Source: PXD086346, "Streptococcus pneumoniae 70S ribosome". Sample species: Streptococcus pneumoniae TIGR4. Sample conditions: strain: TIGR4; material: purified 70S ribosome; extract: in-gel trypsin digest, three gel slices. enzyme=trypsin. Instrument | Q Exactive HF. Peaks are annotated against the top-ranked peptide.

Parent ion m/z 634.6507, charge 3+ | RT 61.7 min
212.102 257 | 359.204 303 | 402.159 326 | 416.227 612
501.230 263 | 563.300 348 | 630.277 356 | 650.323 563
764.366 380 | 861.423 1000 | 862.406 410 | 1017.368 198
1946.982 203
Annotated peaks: 212.102: int(NP) | 359.204: y3 | 402.159: b4 | 416.227: y4 | 501.230: b5 | 563.300: y5 | 630.277: b6 | 650.323: y6 | 764.366: y7 | 861.423: y8
Ranked matches:
1. TGDQVEIIANPNSFGPSR (confidence 99%)
Monoisotopic mass: 1900.9279 Da
Error: +1.2 ppm
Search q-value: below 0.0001
Source protein: GTP diphosphokinase (relA, A0A0H2UR16)
Precursor neutral mass: 1900.930 Da